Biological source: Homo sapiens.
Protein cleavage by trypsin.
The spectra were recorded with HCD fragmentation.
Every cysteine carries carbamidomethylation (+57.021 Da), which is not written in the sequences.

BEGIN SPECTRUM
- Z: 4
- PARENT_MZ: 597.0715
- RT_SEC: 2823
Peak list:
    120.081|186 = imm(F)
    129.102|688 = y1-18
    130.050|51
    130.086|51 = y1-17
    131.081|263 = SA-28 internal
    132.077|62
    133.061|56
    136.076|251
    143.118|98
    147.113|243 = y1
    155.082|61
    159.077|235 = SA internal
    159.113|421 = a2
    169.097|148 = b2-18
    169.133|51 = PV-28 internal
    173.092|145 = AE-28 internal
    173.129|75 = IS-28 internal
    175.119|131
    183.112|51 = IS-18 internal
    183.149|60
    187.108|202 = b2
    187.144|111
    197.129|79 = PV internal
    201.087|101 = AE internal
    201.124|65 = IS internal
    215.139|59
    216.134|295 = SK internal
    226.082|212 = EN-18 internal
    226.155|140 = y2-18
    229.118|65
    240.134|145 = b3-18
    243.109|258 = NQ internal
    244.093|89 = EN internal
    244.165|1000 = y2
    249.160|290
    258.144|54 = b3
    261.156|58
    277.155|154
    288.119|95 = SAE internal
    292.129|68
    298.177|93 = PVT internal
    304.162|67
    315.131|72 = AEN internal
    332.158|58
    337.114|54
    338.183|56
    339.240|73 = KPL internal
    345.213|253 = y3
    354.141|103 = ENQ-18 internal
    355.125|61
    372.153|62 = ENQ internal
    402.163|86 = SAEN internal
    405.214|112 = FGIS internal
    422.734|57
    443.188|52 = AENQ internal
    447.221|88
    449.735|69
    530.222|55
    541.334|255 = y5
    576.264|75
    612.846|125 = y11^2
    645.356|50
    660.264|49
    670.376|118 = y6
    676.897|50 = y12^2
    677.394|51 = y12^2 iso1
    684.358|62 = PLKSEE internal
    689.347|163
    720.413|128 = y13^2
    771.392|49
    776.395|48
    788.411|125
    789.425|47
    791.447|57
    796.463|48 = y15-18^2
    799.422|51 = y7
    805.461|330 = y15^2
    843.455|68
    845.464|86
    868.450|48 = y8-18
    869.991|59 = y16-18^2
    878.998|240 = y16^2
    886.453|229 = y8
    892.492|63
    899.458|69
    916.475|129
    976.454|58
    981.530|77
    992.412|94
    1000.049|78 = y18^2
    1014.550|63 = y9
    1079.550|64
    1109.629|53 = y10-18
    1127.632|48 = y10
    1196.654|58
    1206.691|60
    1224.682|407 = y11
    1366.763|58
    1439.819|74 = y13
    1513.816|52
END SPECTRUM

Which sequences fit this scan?
  VSAENQFGISKPLKSEEPVTPK 99%

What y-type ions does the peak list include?
y1, y2, y3, y5, y6, y7, y8, y9, y10, y11, y12, y13, y15, y16 and y18.